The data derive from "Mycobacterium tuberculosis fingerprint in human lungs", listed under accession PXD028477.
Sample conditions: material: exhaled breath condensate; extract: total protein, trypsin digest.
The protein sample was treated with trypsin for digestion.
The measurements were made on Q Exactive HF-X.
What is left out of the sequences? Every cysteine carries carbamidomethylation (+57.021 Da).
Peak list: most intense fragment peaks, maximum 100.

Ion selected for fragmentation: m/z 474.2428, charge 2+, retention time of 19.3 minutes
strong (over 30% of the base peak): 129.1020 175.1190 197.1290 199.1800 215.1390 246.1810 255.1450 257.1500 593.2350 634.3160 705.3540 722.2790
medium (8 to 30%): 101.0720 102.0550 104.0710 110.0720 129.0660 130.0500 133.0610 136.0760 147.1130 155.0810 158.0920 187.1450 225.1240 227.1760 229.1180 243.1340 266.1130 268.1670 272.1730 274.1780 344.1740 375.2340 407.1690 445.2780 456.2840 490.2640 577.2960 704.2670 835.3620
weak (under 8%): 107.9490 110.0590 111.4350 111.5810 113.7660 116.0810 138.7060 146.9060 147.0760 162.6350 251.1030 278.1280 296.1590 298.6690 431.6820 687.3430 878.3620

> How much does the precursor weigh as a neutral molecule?
946.471 Da, which is the difference m/z − 1.00728 multiplied by 2.

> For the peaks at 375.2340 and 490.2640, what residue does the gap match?
The gap is 115.0300, which matches aspartate (D), residue mass 115.0269.

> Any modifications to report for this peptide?
No, nothing to report.

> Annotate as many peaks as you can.
705.35: y7
215.14: a2
634.32: y6
175.12: y1
375.23: y3
577.30: y5
243.13: b2
490.26: y4
225.12: b2-18
102.06: a1
344.17: y7-18^2
158.09: y1-17
687.34: y7-18
296.16: b3-18

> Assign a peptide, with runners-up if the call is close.
ELAGSDSLR (confident)

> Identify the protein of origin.
Glycogen phosphorylase (glgP, P9WMW1, Mycobacterium tuberculosis), residues 441 to 449.